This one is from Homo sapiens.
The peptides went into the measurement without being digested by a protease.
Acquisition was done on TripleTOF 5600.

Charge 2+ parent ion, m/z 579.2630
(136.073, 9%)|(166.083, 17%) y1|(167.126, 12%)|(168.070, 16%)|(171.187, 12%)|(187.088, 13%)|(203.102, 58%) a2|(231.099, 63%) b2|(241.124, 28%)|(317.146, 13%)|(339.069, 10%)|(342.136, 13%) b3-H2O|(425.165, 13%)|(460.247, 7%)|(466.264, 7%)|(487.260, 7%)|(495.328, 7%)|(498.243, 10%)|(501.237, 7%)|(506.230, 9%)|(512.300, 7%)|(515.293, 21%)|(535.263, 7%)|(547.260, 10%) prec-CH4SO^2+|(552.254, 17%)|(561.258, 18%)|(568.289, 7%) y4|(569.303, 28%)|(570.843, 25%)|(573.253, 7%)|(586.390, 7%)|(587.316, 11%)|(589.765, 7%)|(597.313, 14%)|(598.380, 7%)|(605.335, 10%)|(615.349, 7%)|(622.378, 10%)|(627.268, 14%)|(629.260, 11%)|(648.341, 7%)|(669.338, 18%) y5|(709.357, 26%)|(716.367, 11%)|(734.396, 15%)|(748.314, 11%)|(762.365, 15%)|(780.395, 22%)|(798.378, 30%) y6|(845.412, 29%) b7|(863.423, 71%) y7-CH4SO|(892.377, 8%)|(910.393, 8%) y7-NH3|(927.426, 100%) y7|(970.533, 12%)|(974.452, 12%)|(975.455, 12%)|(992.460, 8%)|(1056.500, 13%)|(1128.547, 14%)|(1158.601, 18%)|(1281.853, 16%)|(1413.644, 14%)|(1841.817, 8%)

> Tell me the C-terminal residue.
The residue is phenylalanine (F).

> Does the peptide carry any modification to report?
Yes, as follows: oxidation on M8.

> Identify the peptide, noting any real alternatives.
TEEETRVM[+15.9949]F (0.99)

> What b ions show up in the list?
b2 and b7.